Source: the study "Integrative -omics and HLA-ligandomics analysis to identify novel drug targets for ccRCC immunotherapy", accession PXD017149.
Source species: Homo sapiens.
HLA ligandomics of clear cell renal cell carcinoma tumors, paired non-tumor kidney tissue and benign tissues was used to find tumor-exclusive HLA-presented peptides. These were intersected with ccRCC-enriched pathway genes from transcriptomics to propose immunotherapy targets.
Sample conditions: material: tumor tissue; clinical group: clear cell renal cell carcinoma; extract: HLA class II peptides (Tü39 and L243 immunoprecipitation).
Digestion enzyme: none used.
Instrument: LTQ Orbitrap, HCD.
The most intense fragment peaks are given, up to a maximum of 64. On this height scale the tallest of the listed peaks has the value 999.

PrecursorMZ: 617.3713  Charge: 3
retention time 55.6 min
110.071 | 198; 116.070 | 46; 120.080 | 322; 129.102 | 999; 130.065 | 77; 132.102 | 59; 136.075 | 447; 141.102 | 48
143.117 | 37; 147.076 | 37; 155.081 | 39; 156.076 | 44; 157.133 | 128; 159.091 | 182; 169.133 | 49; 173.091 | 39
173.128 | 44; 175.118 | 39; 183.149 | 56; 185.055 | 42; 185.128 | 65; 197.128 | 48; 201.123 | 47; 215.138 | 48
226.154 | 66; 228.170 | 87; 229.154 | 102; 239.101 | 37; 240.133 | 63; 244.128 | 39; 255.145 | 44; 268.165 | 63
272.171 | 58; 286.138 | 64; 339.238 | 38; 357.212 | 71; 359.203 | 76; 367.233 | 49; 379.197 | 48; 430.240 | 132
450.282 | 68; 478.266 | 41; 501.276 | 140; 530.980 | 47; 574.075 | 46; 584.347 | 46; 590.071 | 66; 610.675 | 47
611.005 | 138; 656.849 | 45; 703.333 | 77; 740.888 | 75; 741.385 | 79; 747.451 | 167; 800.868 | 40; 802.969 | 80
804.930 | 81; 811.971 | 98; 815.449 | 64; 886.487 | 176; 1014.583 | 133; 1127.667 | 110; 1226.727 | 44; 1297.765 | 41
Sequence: VKEPVAVLKANRVWGAL
Confidence: 99%
PTMs: none
Theoretical neutral mass: 1849.0938 Da
Mass error: -0.9 ppm
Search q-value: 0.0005
Observed mass: 1849.092 Da
Order not shown by the fragments: P4-V5, N11-A16
Peak annotations:
110.071 | 198 "n/a"; 116.070 | 46 "n/a"; 120.080 | 322 "n/a"; 129.102 | 999 "n/a"; 130.065 | 77 "n/a"; 132.102 | 59 "y1"; 136.075 | 447 "n/a"; 141.102 | 48 "n/a"
143.117 | 37 "n/a"; 147.076 | 37 "n/a"; 155.081 | 39 "n/a"; 156.076 | 44 "n/a"; 157.133 | 128 "n/a"; 159.091 | 182 "W immonium"; 169.133 | 49 "n/a"; 173.091 | 39 "n/a"
173.128 | 44 "n/a"; 175.118 | 39 "n/a"; 183.149 | 56 "n/a"; 185.055 | 42 "n/a"; 185.128 | 65 "y2-H2O"; 197.128 | 48 "n/a"; 201.123 | 47 "n/a"; 215.138 | 48 "n/a"
226.154 | 66 "n/a"; 228.170 | 87 "b2"; 229.154 | 102 "n/a"; 239.101 | 37 "n/a"; 240.133 | 63 "n/a"; 244.128 | 39 "n/a"; 255.145 | 44 "n/a"; 268.165 | 63 "b5-H2O++"
272.171 | 58 "n/a"; 286.138 | 64 "n/a"; 339.238 | 38 "n/a"; 357.212 | 71 "b3"; 359.203 | 76 "n/a"; 367.233 | 49 "PVAV internal"; 379.197 | 48 "n/a"; 430.240 | 132 "n/a"
450.282 | 68 "n/a"; 478.266 | 41 "n/a"; 501.276 | 140 "n/a"; 530.980 | 47 "n/a"; 574.075 | 46 "n/a"; 584.347 | 46 "y16+++"; 590.071 | 66 "n/a"; 610.675 | 47 "n/a"
611.005 | 138 "n/a"; 656.849 | 45 "n/a"; 703.333 | 77 "n/a"; 740.888 | 75 "n/a"; 741.385 | 79 "n/a"; 747.451 | 167 "y14++"; 800.868 | 40 "n/a"; 802.969 | 80 "y15-H2O++"
804.930 | 81 "n/a"; 811.971 | 98 "y15++"; 815.449 | 64 "y7"; 886.487 | 176 "y8"; 1014.583 | 133 "y9"; 1127.667 | 110 "y10"; 1226.727 | 44 "y11"; 1297.765 | 41 "y12"